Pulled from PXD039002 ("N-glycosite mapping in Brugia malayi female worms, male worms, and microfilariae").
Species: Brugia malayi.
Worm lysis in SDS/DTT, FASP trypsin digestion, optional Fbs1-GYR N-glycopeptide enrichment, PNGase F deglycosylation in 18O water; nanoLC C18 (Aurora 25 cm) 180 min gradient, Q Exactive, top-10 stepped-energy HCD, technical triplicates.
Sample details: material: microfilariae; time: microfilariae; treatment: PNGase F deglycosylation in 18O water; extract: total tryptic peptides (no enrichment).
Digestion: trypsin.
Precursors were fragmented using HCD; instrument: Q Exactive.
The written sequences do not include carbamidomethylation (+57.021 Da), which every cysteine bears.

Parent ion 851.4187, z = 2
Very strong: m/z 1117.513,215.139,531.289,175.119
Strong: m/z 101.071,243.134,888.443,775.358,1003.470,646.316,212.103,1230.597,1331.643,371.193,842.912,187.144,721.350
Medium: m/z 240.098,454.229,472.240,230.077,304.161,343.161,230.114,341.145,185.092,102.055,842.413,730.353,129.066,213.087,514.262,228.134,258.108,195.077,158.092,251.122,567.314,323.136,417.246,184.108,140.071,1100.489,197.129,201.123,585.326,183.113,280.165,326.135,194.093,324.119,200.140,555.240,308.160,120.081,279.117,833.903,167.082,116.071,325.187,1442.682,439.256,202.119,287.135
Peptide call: LEQTLNDLEDNLER
Reliability: very high, 99%
Mods: none | Error: +0.7 ppm | Cleavages seen: 12 of 13 | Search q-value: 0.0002 | Observed mass: 1700.823 Da | Stretches of unproven order: L1-E2
Peak assignments:
* 101.071 = Q immonium
* 102.055 = E immonium
* 158.092 = y1-NH3+
* 175.119 = y1+
* 200.140 = internal LN-CO
* 202.119 = internal QT-CO
* 212.103 = internal QT-H2O
* 215.139 = a2+
* 228.134 = internal LN
* 230.077 = internal ND
* 230.114 = internal QT
* 240.098 = internal EQ-H2O
* 243.134 = b2+
* 258.108 = internal EQ
* 287.135 = y2-NH3+
* 304.161 = y2+
* 343.161 = internal LND
* 371.193 = b3+
* 417.246 = y3+
* 454.229 = b4-H2O+
* 472.240 = b4+
* 514.262 = y4-NH3+
* 531.289 = y4+
* 567.314 = b5-H2O+
* 585.326 = b5+
* 646.316 = y5+
* 721.350 = y12-H2O++
* 730.353 = y12++
* 775.358 = y6+
* 842.413 = parent-H2O++
* 842.912 = parent-NH3++
* 888.443 = y7+
* 1003.470 = y8+
* 1100.489 = y9-NH3+
* 1117.513 = y9+
* 1230.597 = y10+
* 1331.643 = y11+
* 1442.682 = y12-NH3+